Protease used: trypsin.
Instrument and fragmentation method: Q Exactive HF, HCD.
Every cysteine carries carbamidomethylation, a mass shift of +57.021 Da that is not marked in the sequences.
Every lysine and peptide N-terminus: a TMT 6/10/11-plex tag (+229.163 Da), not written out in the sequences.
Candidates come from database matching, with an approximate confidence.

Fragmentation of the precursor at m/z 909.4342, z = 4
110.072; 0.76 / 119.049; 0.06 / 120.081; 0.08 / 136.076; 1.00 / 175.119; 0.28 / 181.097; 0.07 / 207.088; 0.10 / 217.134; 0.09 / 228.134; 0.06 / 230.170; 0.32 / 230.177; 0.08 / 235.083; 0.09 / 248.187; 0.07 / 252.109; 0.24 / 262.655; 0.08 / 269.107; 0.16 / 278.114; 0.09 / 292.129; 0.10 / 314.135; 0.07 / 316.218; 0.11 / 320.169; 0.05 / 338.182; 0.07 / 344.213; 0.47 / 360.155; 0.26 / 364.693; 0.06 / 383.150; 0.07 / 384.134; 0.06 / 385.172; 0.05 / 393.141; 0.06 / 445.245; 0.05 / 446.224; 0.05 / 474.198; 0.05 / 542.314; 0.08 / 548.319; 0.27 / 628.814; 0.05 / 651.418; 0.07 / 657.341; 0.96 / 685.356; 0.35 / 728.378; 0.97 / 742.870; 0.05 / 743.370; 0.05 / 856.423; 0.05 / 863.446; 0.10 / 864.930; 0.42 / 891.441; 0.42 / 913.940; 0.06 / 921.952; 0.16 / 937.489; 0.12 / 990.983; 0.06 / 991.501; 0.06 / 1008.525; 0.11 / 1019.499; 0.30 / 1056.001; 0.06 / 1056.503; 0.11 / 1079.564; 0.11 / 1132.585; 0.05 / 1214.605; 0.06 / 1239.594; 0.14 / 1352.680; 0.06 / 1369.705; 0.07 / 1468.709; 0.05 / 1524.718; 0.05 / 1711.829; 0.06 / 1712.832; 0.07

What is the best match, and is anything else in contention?
NPTDAYQLNYDMHNPFDICAASYRPIYR
Certainty: 99%
Other possibilities: none

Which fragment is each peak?
110.072 [imm. H] | 120.081 [imm. F] | 136.076 [imm. Y] | 175.119 [y(1)] | 228.134 [internal LN] | 230.170 [intact tag] | 252.109 [internal HN] | 269.107 [internal MH] | 278.114 [internal NY] | 292.129 [internal YQ] | 314.135 [internal PTD] | 316.218 [a(1)] | 338.182 [y(2)] | 344.213 [b(1)] | 360.155 [internal PFD] | 383.150 [internal MHN] | 384.134 [internal DMH] | 385.172 [internal PTDA] | 393.141 [internal NYD] | 474.198 [internal NPFD] | 542.314 [b(3)] | 548.319 [y(4)] | 628.814 [y(10)++] | 657.341 [b(4)] | 685.356 [y(11)++] | 728.378 [b(5)] | 742.870 [y(12)++] | 743.370 [y(12)++ iso1] | 856.423 [y(14)-NH3++] | 863.446 [a(6)] | 864.930 [y(14)++] | 891.441 [b(6)] | 921.952 [y(15)++] | 937.489 [y(7)-NH3] | 991.501 [a(7)] | 1008.525 [y(8)-NH3] | 1019.499 [b(7)] | 1056.001 [y(17)++] | 1056.503 [y(17)++ iso1] | 1079.564 [y(9)-NH3] | 1132.585 [b(8)] | 1239.594 [y(10)-NH3] | 1352.680 [y(11)-NH3] | 1369.705 [y(11)] | 1524.718 [b(11)] | 1711.829 [y(14)-NH3] | 1712.832 [y(14)-NH3 iso1]

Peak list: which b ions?
b1, b3, b4, b5, b6, b7, b8 and b11.

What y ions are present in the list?
y1, y2, y4, y10, y11, y12, y14, y15 and y17.